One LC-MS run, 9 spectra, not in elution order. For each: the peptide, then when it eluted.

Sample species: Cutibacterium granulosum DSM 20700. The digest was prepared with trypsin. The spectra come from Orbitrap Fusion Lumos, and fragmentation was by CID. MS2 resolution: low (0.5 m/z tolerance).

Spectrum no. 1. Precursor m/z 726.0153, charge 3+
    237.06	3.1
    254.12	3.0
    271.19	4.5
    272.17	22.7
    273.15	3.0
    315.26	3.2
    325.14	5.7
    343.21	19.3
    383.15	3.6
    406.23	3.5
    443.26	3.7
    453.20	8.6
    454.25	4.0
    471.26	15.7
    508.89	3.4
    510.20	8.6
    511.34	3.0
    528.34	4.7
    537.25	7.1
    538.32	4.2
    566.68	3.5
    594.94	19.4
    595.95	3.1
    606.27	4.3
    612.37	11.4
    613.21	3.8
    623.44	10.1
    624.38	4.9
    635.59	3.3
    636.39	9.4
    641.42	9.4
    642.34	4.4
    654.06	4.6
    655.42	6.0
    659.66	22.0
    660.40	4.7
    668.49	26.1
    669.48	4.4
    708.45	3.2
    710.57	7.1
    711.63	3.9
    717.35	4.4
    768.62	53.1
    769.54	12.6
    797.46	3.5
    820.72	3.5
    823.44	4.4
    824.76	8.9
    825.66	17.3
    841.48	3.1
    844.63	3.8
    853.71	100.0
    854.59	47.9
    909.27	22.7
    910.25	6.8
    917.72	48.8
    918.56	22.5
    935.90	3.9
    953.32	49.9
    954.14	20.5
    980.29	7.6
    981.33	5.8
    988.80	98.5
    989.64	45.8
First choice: SLAAQGLSIFGDHQDVMAC(+57.02)R - 99%
Fragment annotation:
b3	272.17
a4	315.26
b4	343.21
y3	406.23
b5-H2O	453.20
b5	471.26
b6	528.34
y4	537.25
y10²⁺	594.94
y16³⁺	612.37
b7-H2O	623.44
y5	636.39
b7	641.42
b7+i	642.34
y11²⁺	668.49
y13²⁺	768.62
y14²⁺	824.76
b9	841.48
y15²⁺	853.71
y16²⁺	917.72
y17²⁺	953.32
y18²⁺	988.80
Elution time: 58.2 minutes

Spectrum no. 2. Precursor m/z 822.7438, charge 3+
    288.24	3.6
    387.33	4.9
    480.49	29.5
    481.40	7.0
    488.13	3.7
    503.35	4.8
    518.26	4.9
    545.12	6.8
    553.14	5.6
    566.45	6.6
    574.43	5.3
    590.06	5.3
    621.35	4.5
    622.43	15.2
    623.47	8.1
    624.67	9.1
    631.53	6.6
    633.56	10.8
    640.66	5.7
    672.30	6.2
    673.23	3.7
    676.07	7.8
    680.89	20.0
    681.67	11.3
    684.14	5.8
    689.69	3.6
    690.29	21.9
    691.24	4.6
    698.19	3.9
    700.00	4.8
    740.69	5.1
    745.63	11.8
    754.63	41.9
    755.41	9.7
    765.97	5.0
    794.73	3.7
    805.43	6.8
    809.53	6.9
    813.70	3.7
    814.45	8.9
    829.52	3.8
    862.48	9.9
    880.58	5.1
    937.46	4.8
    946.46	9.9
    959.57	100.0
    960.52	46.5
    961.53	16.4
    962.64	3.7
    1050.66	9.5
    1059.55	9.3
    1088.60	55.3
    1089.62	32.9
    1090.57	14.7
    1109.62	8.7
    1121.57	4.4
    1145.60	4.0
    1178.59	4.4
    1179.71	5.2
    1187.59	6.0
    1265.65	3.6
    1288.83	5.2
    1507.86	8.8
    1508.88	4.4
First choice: MHALIDAQGLQTVEPGDGDMVLR - 99%
Fragment annotation:
y2	288.24
y3	387.33
y9²⁺	480.49
y4	518.26
b5	566.45
b11²⁺	590.06
b12-H2O²⁺	631.53
y5	633.56
b12²⁺	640.66
b13-H2O²⁺	680.89
b13²⁺ or y6	690.29
y13-H2O²⁺	700.00
b14-H2O²⁺	745.63
b14²⁺	754.63
y7	805.43
y8	862.48
b8	880.58
b9	937.46
y9	959.57
y9+i	960.52
b10	1050.66
y10	1088.60
y10+i	1089.62
b11	1178.59
y11	1187.59
y12	1288.83
b14	1507.86
b14+i	1508.88
Elution time: 60.1 minutes

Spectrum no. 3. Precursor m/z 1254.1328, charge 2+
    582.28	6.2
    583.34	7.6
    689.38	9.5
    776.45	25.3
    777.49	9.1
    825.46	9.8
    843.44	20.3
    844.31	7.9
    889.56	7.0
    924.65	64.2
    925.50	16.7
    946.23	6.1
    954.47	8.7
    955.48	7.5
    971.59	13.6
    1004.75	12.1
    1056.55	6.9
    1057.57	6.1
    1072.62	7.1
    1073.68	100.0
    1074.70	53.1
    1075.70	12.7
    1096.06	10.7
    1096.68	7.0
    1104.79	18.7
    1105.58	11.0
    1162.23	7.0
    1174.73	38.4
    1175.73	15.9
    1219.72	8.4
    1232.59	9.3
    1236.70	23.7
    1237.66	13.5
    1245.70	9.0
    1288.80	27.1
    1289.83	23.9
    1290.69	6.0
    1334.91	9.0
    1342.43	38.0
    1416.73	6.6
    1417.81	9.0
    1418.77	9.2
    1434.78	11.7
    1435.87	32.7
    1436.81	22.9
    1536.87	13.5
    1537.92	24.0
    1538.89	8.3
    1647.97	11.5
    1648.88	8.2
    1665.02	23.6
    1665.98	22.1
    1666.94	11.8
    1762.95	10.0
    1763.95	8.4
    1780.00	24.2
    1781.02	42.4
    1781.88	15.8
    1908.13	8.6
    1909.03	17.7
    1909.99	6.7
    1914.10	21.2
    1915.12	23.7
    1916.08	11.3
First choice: ALDNSVKDQTFNTPSLSALQMAR - 99%
Fragment annotation:
b6-H2O	582.28
b6-NH3	583.34
y6	689.38
y7	776.45
y7+i	777.49
b8-H2O	825.46
b8	843.44
b8+i	844.31
y8	889.56
b9-NH3	954.47
b9	971.59
y10-NH3	1056.55
b10	1072.62
y10	1073.68
y10+i	1074.70
y20²⁺	1104.79
y21²⁺	1162.23
y11	1174.73
y11+i	1175.73
b11	1219.72
y12	1288.80
y12+i	1289.83
b13-H2O	1416.73
y13-H2O or b13-NH3	1417.81
y13-NH3	1418.77
b13	1434.78
y13	1435.87
y13+i	1436.81
y14	1536.87
y15-NH3	1647.97
y15-NH3+i	1648.88
y15	1665.02
y15+i	1665.98
y16-NH3	1762.95
y16-NH3+i	1763.95
y16	1780.00
y17	1908.13
Elution time: 56.7 minutes

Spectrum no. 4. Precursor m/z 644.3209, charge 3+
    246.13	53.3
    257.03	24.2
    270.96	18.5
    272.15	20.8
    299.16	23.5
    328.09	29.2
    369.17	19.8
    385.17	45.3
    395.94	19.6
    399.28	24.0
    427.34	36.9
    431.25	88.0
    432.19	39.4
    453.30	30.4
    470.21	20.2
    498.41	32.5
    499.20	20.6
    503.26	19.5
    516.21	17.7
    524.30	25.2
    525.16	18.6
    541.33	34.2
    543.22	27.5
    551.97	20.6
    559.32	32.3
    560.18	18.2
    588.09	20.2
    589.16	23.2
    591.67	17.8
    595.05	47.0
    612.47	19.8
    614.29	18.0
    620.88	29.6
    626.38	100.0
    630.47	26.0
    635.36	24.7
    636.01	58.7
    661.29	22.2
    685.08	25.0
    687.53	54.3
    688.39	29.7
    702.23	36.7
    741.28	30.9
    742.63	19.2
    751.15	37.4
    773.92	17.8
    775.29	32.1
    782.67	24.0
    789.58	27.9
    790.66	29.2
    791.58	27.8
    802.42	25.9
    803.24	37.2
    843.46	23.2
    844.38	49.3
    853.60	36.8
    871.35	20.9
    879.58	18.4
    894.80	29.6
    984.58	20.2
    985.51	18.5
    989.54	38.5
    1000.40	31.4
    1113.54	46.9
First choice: AANAGGVATSALEMQQNAAR - 99%
Fragment annotation:
y2	246.13
b3	257.03
y3-H2O	299.16
b4	328.09
b5	385.17
b11-H2O²⁺	427.34
y4	431.25
b7-NH3	524.30
b7	541.33
y5	559.32
b8	612.47
b16²⁺	751.15
y15²⁺	773.92
y16²⁺	802.42
b18²⁺	843.46
b11	871.35
b12	984.58
b13	1113.54
Elution time: 40.8 minutes

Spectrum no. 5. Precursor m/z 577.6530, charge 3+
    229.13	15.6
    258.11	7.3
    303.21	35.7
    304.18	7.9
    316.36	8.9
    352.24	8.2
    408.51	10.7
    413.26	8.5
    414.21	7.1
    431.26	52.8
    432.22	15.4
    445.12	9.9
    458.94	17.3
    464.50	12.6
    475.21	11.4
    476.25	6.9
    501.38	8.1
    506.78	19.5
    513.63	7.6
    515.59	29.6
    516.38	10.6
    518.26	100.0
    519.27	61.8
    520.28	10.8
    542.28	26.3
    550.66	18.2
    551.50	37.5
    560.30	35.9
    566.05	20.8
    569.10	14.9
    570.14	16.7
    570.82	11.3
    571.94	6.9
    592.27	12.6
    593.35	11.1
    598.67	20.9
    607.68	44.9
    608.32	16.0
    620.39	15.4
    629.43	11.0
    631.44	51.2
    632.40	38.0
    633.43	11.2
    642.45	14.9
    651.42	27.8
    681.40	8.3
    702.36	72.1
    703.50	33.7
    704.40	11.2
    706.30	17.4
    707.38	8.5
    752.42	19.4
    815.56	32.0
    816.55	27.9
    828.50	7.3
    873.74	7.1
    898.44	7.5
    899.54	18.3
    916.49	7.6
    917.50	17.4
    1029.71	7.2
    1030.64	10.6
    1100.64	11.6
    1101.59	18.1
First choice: LDTYVNPLIAISQQR - 99%
Fragment annotation:
b2	229.13
y2	303.21
y5²⁺	316.36
y7²⁺	408.51
y3-H2O	413.26
y3	431.26
y3+i	432.22
b8²⁺	458.94
b4-H2O	475.21
y9²⁺	513.63
b9²⁺	515.59
y4	518.26
y10²⁺	570.82
b5	592.27
b11²⁺	607.68
y5	631.44
y6	702.36
y6+i	703.50
b6	706.30
b6+i	707.38
y13²⁺	752.42
y7	815.56
b8-H2O	898.44
b8	916.49
b9	1029.71
b10	1100.64
Elution time: 65.9 minutes

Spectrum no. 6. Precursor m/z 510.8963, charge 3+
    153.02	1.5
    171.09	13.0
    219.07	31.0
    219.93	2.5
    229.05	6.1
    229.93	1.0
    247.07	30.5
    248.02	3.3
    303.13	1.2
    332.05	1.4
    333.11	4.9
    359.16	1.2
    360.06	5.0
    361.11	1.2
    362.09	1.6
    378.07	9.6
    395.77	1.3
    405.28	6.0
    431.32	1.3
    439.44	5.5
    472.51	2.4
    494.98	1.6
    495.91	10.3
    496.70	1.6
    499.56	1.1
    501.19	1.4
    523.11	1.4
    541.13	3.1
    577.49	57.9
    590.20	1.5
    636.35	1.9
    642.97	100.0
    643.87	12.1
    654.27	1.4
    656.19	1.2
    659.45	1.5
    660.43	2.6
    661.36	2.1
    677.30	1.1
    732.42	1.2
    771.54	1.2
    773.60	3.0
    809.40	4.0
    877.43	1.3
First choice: DMMYLSLSYDHR - 99%
Fragment annotation:
a2	219.07
b2-H2O	229.05
b2	247.07
b3-H2O	360.06
b3-H2O+i	361.11
b3	378.07
y7²⁺	439.44
y8²⁺	495.91
b4	541.13
y9²⁺	577.49
y10²⁺	642.97
Elution time: 57.5 minutes

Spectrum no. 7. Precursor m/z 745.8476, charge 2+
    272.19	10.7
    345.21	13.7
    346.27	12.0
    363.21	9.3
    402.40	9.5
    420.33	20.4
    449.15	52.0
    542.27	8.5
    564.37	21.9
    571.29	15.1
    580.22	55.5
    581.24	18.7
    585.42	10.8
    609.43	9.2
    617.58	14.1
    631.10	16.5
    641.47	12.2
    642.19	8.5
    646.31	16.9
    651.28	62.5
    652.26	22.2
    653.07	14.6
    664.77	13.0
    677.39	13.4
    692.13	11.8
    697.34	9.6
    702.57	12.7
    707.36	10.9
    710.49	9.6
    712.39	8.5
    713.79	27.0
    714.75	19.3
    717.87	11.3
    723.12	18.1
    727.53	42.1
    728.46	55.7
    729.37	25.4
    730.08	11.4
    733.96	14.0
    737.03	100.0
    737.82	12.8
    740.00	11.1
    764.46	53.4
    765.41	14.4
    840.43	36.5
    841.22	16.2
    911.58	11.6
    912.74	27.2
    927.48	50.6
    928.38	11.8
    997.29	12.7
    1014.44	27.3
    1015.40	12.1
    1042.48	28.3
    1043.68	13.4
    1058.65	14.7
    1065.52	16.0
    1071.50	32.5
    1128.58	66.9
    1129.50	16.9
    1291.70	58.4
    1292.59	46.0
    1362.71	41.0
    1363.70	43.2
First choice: KAYGGSYLAMC(+57.02)NR - 99%
Fragment annotation:
y2-NH3	272.19
b3-H2O	345.21
b3	363.21
b4-H2O	402.40
b4	420.33
y3	449.15
b6	564.37
y4	580.22
y4+i	581.24
y11²⁺	646.31
y5	651.28
y5+i	652.26
b7-NH3	710.49
b7	727.53
prec-H2O²⁺	737.03
y6	764.46
y6+i	765.41
b8	840.43
b9	911.58
y7	927.48
y7+i	928.38
y8	1014.44
y8+i	1015.40
b10	1042.48
y9	1071.50
y10	1128.58
y10+i	1129.50
y11	1291.70
y11+i	1292.59
y12	1362.71
y12+i	1363.70
Elution time: 27.0 minutes

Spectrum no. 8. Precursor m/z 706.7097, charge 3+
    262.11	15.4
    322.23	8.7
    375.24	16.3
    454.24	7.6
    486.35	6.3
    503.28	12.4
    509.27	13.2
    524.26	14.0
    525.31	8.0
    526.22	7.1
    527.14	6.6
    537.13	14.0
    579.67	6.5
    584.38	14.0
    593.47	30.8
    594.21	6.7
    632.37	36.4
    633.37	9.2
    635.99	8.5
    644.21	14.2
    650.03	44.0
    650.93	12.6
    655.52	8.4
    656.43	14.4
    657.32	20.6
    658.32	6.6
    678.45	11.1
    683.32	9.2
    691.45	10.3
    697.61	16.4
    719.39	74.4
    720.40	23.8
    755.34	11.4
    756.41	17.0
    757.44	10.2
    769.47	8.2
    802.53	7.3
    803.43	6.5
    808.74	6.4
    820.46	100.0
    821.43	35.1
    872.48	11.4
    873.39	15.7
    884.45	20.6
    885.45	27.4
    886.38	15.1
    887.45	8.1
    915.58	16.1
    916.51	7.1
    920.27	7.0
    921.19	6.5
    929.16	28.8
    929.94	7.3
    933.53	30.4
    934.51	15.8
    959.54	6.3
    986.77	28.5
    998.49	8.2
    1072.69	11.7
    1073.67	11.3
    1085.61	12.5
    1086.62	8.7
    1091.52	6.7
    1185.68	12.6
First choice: SVRDVVIDMGLLTSEQLDK - 99%
Fragment annotation:
y2	262.11
y3	375.24
y4-NH3	486.35
y4	503.28
b10²⁺	537.13
b11-H2O²⁺	584.38
b11²⁺	593.47
y5	632.37
y5+i	633.37
b12²⁺	650.03
b6	656.43
b13-H2O²⁺	691.45
y6	719.39
y6+i	720.40
b7	769.47
y7-H2O	802.53
b15²⁺	808.74
y7	820.46
y7+i	821.43
b16²⁺	872.48
b8	884.45
b17²⁺	929.16
y8	933.53
y8+i	934.51
b18²⁺	986.77
b10	1072.69
y10-H2O	1085.61
y10-H2O+i	1086.62
b11	1185.68
Elution time: 71.0 minutes

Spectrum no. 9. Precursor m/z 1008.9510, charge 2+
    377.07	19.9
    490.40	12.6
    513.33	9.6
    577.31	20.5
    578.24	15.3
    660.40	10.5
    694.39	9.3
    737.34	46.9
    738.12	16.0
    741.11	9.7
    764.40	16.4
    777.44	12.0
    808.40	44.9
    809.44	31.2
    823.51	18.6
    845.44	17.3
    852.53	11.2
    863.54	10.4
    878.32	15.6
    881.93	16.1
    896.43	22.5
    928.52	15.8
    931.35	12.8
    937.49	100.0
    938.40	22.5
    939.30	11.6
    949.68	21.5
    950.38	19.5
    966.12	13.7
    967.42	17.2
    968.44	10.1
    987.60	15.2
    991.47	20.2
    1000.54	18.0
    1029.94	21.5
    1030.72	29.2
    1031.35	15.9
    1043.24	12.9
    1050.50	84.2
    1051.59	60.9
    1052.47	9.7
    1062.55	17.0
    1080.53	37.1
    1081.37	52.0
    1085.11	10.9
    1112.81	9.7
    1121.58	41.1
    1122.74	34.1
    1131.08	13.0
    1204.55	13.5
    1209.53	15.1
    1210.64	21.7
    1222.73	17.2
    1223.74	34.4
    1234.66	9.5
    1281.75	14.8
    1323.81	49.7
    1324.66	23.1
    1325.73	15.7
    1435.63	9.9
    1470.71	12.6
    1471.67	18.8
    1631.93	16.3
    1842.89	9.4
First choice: SPSDC(+57.02)FTTALEAC(+57.02)SIAMR - 99%
Fragment annotation:
y3	377.07
y4	490.40
y5	577.31
b6	694.39
y6	737.34
b7-H2O	777.44
y7	808.40
b8-H2O	878.32
b8	896.43
y8	937.49
y8+i	938.40
b9	967.42
b9+i	968.44
y9	1050.50
y9+i	1051.59
b10-H2O	1062.55
b10	1080.53
y10	1121.58
y10+i	1122.74
b11	1209.53
y11	1222.73
y12	1323.81
y12+i	1324.66
y13	1470.71
b17	1842.89
Elution time: 64.7 minutes